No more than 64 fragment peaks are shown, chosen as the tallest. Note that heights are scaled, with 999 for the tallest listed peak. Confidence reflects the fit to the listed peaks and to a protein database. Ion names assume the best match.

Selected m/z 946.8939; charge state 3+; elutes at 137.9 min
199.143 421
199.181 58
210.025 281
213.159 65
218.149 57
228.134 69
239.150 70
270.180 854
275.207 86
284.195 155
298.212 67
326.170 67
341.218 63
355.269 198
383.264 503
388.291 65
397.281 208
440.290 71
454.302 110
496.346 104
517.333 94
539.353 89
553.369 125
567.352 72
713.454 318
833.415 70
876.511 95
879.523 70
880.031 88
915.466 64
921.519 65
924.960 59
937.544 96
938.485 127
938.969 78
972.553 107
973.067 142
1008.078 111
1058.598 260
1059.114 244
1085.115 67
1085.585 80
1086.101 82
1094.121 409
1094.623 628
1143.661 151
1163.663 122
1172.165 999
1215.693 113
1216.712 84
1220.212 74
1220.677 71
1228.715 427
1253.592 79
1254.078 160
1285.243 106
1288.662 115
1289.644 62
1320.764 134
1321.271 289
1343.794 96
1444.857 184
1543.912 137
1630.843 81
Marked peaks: 275.207 = y2+, 388.291 = y3+, 517.333 = y4+, 713.454 = y6+, 1215.693 = y10+, 1343.794 = y11+, 1444.857 = y12+, 1543.912 = y13+, 879.523 = y15++, 972.553 = y17++, 1008.078 = y18++, 1058.598 = y19++, 1094.121 = y20++, 1143.661 = y21++, 1172.165 = y22++, 1228.715 = y23++, 1285.243 = y24++, 1320.764 = y25++, 199.143 = b2+, 270.180 = b3+, 383.264 = b4+, 496.346 = b5+, 553.369 = b6+, 1085.115 = y20-H2O++, 1163.663 = y22-NH3++, 355.269 = a4+, 213.159 = int(LV), 228.134 = int(GVA), 284.195 = int(VAL), 298.212 = int(ALI), 326.170 = int(PVE), 341.218 = int(IGVA), 397.281 = int(VALI), 567.352 = int(PVELK), 880.031 = y15++ M+1, 1094.623 = y20++ M+1, 1321.271 = y25++ M+1
Leading candidate: VVALIGVATAADTLVTKFNQLPVELKK [almost certain]
Calculated monoisotopic mass: 2837.6630 Da | Share of listed intensity explained: 75% | From protein: Palmitoyl-protein thioesterase ABHD10, mitochondrial (ABHD10, Q9NUJ1) | Species: Homo sapiens | Residues the ladder does not order: A11-D12, T13-L14, F18-L21, P22-V23

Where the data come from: Species in the dataset: Homo sapiens and Mus musculus. Proteolysis was carried out with trypsin. Spectra from Q Exactive.